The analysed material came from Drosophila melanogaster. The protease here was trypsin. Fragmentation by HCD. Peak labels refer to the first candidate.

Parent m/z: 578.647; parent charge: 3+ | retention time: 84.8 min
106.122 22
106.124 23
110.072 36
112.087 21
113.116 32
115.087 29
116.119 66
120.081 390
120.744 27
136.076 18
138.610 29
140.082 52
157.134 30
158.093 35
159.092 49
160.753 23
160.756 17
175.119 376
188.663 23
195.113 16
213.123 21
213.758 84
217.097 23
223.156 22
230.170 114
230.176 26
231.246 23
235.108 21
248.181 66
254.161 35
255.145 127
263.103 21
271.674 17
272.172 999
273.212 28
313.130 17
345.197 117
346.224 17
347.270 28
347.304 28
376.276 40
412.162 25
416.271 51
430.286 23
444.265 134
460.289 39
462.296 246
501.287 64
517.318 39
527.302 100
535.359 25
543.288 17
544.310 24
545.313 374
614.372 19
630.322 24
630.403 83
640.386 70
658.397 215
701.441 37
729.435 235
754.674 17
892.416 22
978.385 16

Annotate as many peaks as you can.
175.119  y1 +R
272.172  y2 +P
543.288  y5 +GVD
630.322  y6 +S
892.416  y8 +FD
345.197  b1 +[TMT6plex]-D
444.265  b2 +V
545.313  b3 +T
658.397  b4 +I
729.435  b5 +A
158.093  y1-17
254.161  y2-18
255.145  y2-17
527.302  b3-18
640.386  b4-18
416.271  a2
517.318  a3
630.403  a4
701.441  a5
235.108  FD-28 internal
263.103  FD internal
112.087  imm. R-17
120.081  imm. F
230.170  cleaved tag

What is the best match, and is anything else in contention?
[TMT6plex]-DVTIAIFDSGVDPR
ID confidence: 99%
Competing matches: none

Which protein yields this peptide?
Tripeptidyl-peptidase 2 (TppII, Q9V6K1), residues 124 to 137.